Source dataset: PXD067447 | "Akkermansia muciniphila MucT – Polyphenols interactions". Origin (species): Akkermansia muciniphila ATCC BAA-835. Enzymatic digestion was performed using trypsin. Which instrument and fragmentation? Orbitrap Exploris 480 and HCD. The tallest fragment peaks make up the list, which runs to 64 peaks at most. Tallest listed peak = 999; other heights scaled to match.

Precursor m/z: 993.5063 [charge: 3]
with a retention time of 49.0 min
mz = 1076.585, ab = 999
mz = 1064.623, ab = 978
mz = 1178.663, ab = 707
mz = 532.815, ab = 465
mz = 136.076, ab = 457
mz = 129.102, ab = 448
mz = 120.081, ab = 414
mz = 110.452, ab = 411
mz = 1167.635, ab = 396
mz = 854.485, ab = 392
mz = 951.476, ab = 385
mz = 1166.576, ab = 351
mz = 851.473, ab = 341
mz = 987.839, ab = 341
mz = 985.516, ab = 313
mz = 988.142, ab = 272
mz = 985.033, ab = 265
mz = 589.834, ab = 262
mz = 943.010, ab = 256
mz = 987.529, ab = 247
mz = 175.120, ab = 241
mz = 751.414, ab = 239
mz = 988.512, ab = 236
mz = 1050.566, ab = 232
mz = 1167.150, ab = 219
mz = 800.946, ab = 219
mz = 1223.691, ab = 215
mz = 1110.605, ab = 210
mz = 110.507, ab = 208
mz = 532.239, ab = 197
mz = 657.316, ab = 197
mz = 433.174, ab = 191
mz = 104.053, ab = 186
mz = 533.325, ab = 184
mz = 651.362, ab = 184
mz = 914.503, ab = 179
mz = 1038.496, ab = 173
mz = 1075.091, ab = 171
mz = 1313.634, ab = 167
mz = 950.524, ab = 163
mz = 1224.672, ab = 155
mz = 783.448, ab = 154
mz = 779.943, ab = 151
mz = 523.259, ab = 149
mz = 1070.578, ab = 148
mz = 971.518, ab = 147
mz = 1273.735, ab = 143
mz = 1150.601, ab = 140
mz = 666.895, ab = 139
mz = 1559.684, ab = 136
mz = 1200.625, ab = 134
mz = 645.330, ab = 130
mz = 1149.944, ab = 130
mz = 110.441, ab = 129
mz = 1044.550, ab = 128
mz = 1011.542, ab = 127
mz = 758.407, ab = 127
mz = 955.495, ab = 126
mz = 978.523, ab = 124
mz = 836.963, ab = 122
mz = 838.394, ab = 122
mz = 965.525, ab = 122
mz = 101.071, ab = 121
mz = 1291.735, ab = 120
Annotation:
y1: 175.120
y6: 783.448
y7: 854.485
y9: 1064.623
y9^2+: 532.815
y10: 1178.663
y10^2+: 589.834
y11: 1291.735
b7: 838.394
b8: 951.476
b9: 1038.496
b10: 1166.576
b11: 1313.634
b11^2+: 657.316
b13: 1559.684
y8-NH3: 950.524
y11-H2O: 1273.735
precursor-NH3^3+: 987.839
Imm-Q: 101.071
Imm-M: 104.053
Imm-F: 120.081
Likeliest peptide: DFFGRSQLSQFMDQINPLAELTHKR (prob. 0.99)
PTMs: none
Chemical formula: C132H204N38O39S
Theoretical neutral mass: 2977.4869 Da
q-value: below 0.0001
Protein's organism: Akkermansia muciniphila
Observed mass: 2977.497 Da
Probably co-isolated: ATMEVILATKIEGLGAEADLVTVKAGYGR (3+), giving b4 433.174, y5 523.259, b6 645.330, y6 651.362, b7 758.407, y8 851.473